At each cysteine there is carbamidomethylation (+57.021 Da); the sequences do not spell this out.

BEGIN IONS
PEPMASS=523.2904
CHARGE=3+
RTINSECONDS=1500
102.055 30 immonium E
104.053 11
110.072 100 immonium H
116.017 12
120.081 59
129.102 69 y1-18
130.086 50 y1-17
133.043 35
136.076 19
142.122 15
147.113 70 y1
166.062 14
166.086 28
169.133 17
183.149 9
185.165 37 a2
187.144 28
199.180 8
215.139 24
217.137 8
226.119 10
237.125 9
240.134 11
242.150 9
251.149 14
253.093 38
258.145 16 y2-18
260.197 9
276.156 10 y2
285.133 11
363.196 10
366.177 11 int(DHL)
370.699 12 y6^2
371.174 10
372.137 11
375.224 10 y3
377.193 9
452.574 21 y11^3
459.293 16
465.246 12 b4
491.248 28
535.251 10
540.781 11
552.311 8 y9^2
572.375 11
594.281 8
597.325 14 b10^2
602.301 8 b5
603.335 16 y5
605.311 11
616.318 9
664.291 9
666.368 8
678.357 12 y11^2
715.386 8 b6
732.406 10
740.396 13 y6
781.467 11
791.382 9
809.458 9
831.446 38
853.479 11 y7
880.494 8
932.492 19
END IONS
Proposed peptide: LVHDHLLHLDVEK 99%
Formula: C71H114N20O20; Calculated mass: 1566.8518 Da; Precursor mass error: -1.6 ppm; Explained intensity: 45%; Cleavages seen: 9 of 12; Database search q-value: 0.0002; Taxon: Salmo salar; Order not fixed by the main ion series: L1-V2, H3-D4, L9-D10

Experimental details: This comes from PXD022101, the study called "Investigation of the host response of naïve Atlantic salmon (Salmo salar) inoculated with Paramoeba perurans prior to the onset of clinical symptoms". The sample was obtained from Salmo salar. The proteins underwent trypsin digestion. Which instrument and fragmentation? Q Exactive and HCD.